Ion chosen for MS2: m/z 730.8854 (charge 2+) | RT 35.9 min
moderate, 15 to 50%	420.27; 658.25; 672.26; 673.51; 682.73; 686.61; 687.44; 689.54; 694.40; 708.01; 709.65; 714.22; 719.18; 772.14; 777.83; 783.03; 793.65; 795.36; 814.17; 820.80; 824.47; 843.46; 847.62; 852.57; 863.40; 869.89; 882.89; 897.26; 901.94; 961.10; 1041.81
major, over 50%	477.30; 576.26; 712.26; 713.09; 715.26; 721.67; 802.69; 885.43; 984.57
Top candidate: SDLDEVLLVGGSTR 99%
PTMs: none
Calculated mass: 1459.7518 Da
Precursor error: +3.0 ppm
Protein: Chaperone protein DnaK (dnaK, Q4AAR4)
Organism: Mesomycoplasma hyopneumoniae
Peak assignments:
477.30  y5
984.57  b9
802.69  y8
576.26  y6
885.43  b8
420.27  y4
689.54  y7
687.44  y13 2+

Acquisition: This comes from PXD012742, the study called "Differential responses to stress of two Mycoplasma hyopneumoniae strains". Species in the dataset: Mesomycoplasma hyopneumoniae J and Mesomycoplasma hyopneumoniae 7448. Experimental condition: strain: 7448; treatment: control (no stress). The peptides come from proteins digested with trypsin. The fragmentation method was CID, and the measurements were made on LTQ Orbitrap Elite. Fragment masses are of low resolution, good to about 0.5 m/z.